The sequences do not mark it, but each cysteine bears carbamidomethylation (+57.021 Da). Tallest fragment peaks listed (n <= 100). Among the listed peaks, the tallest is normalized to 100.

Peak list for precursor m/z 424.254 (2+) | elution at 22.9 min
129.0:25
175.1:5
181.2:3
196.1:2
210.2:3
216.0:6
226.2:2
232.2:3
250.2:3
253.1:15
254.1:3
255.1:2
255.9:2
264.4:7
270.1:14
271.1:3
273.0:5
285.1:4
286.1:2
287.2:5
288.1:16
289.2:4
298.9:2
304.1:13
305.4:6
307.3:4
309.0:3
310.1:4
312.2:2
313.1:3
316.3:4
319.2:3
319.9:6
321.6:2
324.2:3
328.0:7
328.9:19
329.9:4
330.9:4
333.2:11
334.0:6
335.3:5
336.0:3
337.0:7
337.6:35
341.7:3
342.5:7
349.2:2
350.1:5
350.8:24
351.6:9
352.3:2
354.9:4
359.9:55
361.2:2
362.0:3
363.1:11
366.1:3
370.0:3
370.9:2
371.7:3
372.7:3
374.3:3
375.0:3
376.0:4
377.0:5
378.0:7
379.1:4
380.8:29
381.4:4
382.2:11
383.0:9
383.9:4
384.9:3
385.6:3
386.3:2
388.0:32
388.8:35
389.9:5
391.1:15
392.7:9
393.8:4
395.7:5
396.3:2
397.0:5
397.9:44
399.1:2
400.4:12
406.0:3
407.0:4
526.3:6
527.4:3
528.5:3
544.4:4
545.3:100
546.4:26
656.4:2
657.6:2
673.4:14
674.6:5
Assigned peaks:
175.1	b2
285.1	b3-H2O
304.1	y2
337.6	y5^2+
350.8	b6^2+
380.8	y6^2+
526.3	b5-H2O
544.4	b5
545.3	y4
546.4	y4 isotope
673.4	y5
674.6	y5 isotope
Call: SSKKLRE [high]
Formula: C35H66N12O12; Calculated mass: 846.4923 Da; Share of listed intensity explained: 31%; Bonds covered: 5 of 6; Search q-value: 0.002; From protein: Clathrin light chain (clc1, Q9USP6); Species: Schizosaccharomyces pombe

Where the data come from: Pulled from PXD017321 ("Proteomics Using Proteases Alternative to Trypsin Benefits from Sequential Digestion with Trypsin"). The biological material was derived from Schizosaccharomyces pombe OY26. Conditions of this sample: strain: oy26; material: whole cell lysate; extract: in-gel digest with GluC. Proteolytic enzyme: Glu-C. Recorded with CID fragmentation (instrument: LTQ Orbitrap Elite). Fragments were measured at unit resolution, so match them within 0.5 m/z.